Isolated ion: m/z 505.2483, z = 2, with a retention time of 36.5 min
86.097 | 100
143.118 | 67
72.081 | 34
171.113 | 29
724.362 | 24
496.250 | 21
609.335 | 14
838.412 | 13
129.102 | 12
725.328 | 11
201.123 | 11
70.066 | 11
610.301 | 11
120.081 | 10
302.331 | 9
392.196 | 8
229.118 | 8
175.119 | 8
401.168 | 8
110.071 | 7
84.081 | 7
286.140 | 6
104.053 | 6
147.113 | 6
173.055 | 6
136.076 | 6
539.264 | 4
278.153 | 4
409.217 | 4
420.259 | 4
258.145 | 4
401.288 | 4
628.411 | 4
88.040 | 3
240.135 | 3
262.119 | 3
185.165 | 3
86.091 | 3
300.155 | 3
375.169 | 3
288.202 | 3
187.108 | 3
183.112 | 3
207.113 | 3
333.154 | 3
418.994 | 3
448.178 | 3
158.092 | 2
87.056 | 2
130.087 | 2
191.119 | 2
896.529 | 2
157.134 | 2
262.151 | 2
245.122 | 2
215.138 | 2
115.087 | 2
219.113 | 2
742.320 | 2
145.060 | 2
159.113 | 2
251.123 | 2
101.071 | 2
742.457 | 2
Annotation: y1 +R at 175.119 | y2 +S at 262.151 | y3 +F at 409.217 | y4 +S at 496.250 | y5 +I at 609.335 | y6 +D at 724.362 | b2 +DG at 173.055 | b3 +L at 286.140 | b4 +D at 401.168 | y1-NH3 at 158.092 | y2-NH3 at 245.122 | y3-NH3 at 392.196 | a1 at 88.040 | a2 at 145.060 | a3 at 258.145 | internal IS-H2O at 183.112 | internal IS at 201.123 | internal LD at 229.118 | imm(L/I) at 86.097 | imm(F) at 120.081
Proposed sequence: DGLDISFSR (0.90)
Calculated monoisotopic mass: 1008.4876 Da
Bond coverage: 7 of 8
Measured neutral mass: 1008.482 Da
Residues the ladder does not order: D1-G2
Likely interfering peptide: AVLDAFNMK (2+), giving y1 at 147.113 | b2 at 171.113 | y2 at 278.153 | y4 at 539.264 | y5 at 610.301 | y6 at 725.328 | y7 at 838.412

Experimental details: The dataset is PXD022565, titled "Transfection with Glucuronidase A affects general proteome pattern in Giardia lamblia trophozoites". The sample comes from Giardia duodenalis assemblage B. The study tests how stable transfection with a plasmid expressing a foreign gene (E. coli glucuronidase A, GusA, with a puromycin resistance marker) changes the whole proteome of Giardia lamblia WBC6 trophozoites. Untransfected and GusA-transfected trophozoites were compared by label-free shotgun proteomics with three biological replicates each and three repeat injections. Recorded for this sample: strain: WBC6; material: trophozoites; genotype: wild type (untransfected); medium: modified TYI-S-33. Proteins were subjected to digestion with trypsin. Fragmentation by HCD; spectra measured on Q Exactive HF.